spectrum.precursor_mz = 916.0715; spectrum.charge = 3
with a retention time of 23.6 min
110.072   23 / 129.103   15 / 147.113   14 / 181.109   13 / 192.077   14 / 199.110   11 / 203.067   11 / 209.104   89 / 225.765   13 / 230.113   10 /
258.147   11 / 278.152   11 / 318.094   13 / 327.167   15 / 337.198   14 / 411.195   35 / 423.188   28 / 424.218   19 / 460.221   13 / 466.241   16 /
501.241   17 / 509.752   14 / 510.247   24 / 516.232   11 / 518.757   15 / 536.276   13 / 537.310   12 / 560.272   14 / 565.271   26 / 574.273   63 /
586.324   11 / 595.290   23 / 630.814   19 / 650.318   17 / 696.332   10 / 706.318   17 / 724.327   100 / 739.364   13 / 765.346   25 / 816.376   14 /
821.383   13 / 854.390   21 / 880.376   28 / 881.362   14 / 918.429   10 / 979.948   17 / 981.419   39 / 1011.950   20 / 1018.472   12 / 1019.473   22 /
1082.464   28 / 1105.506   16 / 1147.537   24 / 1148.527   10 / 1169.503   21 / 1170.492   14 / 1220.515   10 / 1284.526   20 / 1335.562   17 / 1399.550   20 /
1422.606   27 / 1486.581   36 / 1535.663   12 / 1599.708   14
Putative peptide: AHKEEEPPTQLSDDSTTDDNLM(+15.99)EK (prob. 0.99)
Mods: oxidation on M22
Formula: C111H176N30O49S
Calculated monoisotopic mass: 2745.1923 Da
Precursor error: +0.1 ppm
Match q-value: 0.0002
Precursor neutral mass: 2745.193 Da
Interpreted peaks: 110.072 imm. H | 129.103 y1-H2O+ | 147.113 y1+ | 181.109 a2+ | 199.110 int PT | 203.067 int SD | 209.104 b2+ | 230.113 int TQ | 258.147 y2-H2O+ | 318.094 int SDD | 327.167 int PTQ | 337.198 b3+ | 411.195 b7++ | 423.188 y3+ | 424.218 int PPTQ | 466.241 b4+ | 501.241 b9-H2O++ | 510.247 b9++ | 516.232 int KEEE | 536.276 y4+ | 565.271 b10-H2O++ | 574.273 b10++ | 586.324 y5-CH4SO+ | 595.290 b5+ | 630.814 b11++ | 650.318 y5+ | 696.332 a6+ | 706.318 b6-H2O+ | 724.327 b6+ | 765.346 y6+ | 816.376 y7-CH4SO+ | 821.383 b7+ | 880.376 y7+ | 918.429 b8+ | 979.948 y18-CH4SO++ | 981.419 y8+ | 1011.950 y18++ | 1018.472 y9-CH4SO+ | 1019.473 b9+ | 1082.464 y9+ | 1105.506 y10-CH4SO+ | 1147.537 b10+ | 1169.503 y10+ | 1284.526 y11+ | 1335.562 y12-CH4SO+ | 1399.550 y12+ | 1486.581 y13+ | 1535.663 y14-CH4SO+

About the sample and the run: Proteins were subjected to digestion with trypsin. The technique used to fragment the peptides was HCD.